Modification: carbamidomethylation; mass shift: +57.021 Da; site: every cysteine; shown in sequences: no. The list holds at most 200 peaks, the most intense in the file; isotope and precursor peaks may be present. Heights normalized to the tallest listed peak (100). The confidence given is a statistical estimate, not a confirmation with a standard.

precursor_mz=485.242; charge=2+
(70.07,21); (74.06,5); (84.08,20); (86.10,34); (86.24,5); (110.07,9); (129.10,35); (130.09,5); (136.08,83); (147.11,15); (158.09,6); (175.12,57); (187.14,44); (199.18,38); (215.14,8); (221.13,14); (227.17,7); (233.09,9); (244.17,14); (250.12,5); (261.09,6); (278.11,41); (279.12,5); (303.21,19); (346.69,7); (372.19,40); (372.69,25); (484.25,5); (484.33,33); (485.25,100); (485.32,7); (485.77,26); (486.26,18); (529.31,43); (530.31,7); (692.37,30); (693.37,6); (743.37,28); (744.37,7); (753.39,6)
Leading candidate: YNYPEKR (fairly high)
Modified residues: none; Explained intensity: 40%
What each peak is: 136.08 (Imm-Y); 175.12 (y1); 529.31 (y4); 278.11 (b2); 692.37 (y5); 70.07 (Imm-P); 84.08 (Imm-K-NH3); 303.21 (y2); 346.69 (y5++); 530.31 (y4 iso1); 261.09 (b2-NH3); 693.37 (y5 iso1); 158.09 (y1-NH3); 279.12 (b2 iso1); 250.12 (a2)

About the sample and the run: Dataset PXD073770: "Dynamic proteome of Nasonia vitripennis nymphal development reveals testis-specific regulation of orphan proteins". The sample originates from Nasonia vitripennis. The peptides result from digestion with trypsin. The data come from Q Exactive HF.